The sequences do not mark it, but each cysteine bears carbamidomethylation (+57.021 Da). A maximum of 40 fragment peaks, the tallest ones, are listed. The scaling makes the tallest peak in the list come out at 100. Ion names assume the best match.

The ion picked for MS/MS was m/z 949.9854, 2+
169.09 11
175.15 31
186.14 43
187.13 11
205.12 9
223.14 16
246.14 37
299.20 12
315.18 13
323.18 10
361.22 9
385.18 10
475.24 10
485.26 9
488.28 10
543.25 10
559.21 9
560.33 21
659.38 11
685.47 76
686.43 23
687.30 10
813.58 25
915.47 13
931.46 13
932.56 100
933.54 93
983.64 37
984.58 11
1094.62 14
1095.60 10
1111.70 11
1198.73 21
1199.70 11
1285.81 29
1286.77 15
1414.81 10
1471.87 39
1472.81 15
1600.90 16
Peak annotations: y6 = 685.47, b2 = 186.14, y14 = 1471.87, y9 = 983.64, y1 = 175.15, y12 = 1285.81, y7 = 813.58, y6 13C = 686.43, y11 = 1198.73, y15 = 1600.90, y14 13C = 1472.81, y12 13C = 1286.77, y10-NH3 = 1094.62, b3 = 299.20, y9 13C = 984.58, y10 = 1111.70, b2-NH3 = 169.09, y11 13C = 1199.70, y10-NH3 13C = 1095.60, y13 = 1414.81, y4 = 475.24, b5 = 485.26, y3 = 361.22
Plausible peptides: {"ANIEGESSQGLQPLNSVR": "confident"}
PTMs: none | Explained intensity: 55% | Cleavages seen: 13 of 17 | Protein match: Mitochondrial 3' processome subunit 2 (MPSS2, A0A120KVR5) | Organism: Trypanosoma brucei | Measured neutral mass: 1897.956 Da

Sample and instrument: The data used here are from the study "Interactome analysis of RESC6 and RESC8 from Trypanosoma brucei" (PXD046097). Organism: Trypanosoma brucei. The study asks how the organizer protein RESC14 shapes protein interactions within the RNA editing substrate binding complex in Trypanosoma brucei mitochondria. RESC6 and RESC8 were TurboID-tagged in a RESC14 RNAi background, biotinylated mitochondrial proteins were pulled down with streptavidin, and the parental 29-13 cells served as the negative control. Experimental condition: strain: procyclic form 29-13; material: mitochondrial extract; extract: streptavidin pulldown of biotinylated proteins; genotype: RESC6-TurboID, RESC14 RNAi. Peptides were generated by digestion with trypsin. The instrument was Orbitrap Fusion Lumos, and the fragmentation method was HCD. Fragment m/z values are accurate only to about 0.5.